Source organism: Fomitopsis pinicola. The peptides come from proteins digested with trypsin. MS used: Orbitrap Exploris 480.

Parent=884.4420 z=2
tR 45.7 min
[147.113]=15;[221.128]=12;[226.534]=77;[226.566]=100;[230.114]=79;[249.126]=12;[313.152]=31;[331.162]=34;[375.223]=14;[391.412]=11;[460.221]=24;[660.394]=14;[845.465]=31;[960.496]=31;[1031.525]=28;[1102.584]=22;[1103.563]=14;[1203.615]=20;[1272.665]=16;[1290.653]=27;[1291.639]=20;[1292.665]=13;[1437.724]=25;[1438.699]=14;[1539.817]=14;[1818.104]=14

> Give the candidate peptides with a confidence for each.
TQTFSTAADGQTAIEVK 99%

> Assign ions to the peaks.
230.11 (b2) | 331.16 (b3) | 313.15 (b3-H2O) | 960.50 (y9) | 845.47 (y8) | 1031.53 (y10) | 1290.65 (y13) | 1437.72 (y14) | 460.22 (b4-H2O) | 1102.58 (y11) | 1203.62 (y12) | 147.11 (y1) | 660.39 (y6) | 375.22 (y3) | 221.13 (int TF-CO) | 249.13 (int TF)

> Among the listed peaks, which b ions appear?
b2 and b3.

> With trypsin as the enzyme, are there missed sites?
None.

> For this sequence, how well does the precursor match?
Theoretical m/z = 884.4416, thus error = +0.4 ppm.

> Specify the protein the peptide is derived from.
Iron-sulfur cluster biogenesis chaperone, mitochondrial (DAEQUDRAFT_661111, A0A165TVJ5, Daedalea quercina), residues 455 to 471; the same sequence is also encoded elsewhere (other genes: 1).